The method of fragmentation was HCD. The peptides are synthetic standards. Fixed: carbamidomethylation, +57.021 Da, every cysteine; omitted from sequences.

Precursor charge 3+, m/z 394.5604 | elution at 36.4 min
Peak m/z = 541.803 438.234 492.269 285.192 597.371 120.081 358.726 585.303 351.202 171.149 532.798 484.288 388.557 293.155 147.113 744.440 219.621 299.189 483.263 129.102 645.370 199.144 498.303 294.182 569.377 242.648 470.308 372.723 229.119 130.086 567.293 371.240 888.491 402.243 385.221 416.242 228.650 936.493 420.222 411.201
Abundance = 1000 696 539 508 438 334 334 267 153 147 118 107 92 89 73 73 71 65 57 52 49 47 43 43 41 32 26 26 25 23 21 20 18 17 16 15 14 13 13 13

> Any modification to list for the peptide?
None.

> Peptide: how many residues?
Number of residues: 10.

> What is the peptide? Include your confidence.
VVRELFSGFK 0.99

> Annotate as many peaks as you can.
y9^2 541.803; y4 438.234; y8^2 492.269; b5 597.371; imm F 120.081; y5 585.303; y3 351.202; a2 171.149; y9-18^2 532.798; b4 484.288; parent-18^3 388.557; y5^2 293.155; y1 147.113; b6 744.440; y4^2 219.621; b5^2 299.189; y8-18^2 483.263; y1-18 129.102; b2 199.144; int VREL 498.303; y2 294.182; a5 569.377; b4^2 242.648; b6^2 372.723; y1-17 130.086; y5-18 567.293; b8 888.491; int VRE 385.221; b7^2 416.242; y4-18 420.222